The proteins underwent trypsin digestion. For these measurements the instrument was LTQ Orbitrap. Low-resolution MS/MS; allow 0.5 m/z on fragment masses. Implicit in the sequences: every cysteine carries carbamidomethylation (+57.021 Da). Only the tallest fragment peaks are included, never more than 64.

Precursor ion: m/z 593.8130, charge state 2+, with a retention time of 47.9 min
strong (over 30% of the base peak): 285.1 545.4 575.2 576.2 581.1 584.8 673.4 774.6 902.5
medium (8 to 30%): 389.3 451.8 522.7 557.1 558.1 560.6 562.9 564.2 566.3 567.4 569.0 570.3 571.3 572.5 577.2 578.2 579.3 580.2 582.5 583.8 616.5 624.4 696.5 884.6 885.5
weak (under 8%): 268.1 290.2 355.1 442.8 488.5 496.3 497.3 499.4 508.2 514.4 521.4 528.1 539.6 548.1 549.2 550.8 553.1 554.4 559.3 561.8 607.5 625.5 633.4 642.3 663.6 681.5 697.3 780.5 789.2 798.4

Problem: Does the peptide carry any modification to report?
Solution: No, none.

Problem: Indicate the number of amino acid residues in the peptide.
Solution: It has 12 residues.

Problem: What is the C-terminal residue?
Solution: Arginine (R)

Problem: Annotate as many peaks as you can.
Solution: y9 = 902.5, p-H2O^2 = 584.8, y8 = 774.6, y5 = 545.4, y7 = 673.4, b3 = 285.1, b6 = 571.3, y3 = 389.3, y9^2 = 451.8, y6 = 616.5, b7-H2O = 624.4, b6 iso1 = 572.5, b9-H2O = 780.5, b7 = 642.3, y2 = 290.2, b5 = 514.4, b6-NH3 = 554.4, b8-H2O = 681.5, b5-H2O = 496.3, b9 = 798.4, y4 = 488.5, b3-NH3 = 268.1, b7-H2O iso1 = 625.5

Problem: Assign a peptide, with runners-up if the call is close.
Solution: NGIQTGAGVVDR [0.99]

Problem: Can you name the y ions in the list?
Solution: y2, y3, y4, y5, y6, y7, y8 and y9.

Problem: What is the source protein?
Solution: Deoxyuridine 5'-triphosphate nucleotidohydrolase (DUT1, P33317), residues 75 to 86.

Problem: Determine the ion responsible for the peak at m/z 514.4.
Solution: Assignment for m/z 514.4: b5, i.e. the first 5 residues (NGIQT), charge 1+.

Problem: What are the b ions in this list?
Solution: b3, b5, b6, b7 and b9.